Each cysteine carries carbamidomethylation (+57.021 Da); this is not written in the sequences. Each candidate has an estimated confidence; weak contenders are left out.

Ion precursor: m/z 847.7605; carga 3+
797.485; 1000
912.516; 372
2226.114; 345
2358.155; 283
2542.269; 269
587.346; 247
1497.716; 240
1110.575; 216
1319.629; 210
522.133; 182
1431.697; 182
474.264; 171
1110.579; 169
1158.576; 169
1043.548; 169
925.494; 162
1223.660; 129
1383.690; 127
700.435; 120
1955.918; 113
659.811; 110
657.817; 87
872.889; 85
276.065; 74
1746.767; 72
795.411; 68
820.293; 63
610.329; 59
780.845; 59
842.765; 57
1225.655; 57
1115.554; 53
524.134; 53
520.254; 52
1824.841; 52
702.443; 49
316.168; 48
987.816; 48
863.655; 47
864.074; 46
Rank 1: AIMPVHLYGQICDMDPILEVAR
Assignment confidence: confident, 99%
Chemical formula: C112H181N29O32S3
Calculated mass: 2540.2590 Da
Precursor error: +0.3 ppm
Explained intensity: 64%
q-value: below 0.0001
From protein: GDP-perosamine synthase (per, Q9A9H3)
Position in protein: 127-148
Species: Caulobacter vibrioides
Measured neutral mass: 2540.260 Da
Order taken from the database: A1-M3, P4-Y8, G9-Q10, E19-R22
Fragment matches:
474.264 y4
587.346 y5
700.435 y6
797.485 y7
912.516 y8
1043.548 y9
1158.576 y10
659.811 y11(2+)
1431.697 y12
2226.114 y19
316.168 b3
925.494 b8
1110.575 b10
1223.660 b11
1383.690 b12
872.889 b15(2+)
276.065 int. CD
522.133 int. CDMD

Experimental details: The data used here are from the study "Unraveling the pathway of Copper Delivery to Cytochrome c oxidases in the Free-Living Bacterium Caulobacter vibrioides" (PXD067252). Sampled organism(s): Caulobacter vibrioides NA1000. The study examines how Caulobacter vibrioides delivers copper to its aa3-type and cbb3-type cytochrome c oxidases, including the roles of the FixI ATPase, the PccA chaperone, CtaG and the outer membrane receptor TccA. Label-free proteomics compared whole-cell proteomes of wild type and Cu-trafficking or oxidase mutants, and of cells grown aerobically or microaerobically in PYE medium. The sample: strain: NA1000; material: whole cells. Protease used: trypsin. The instrument was timsTOF Pro.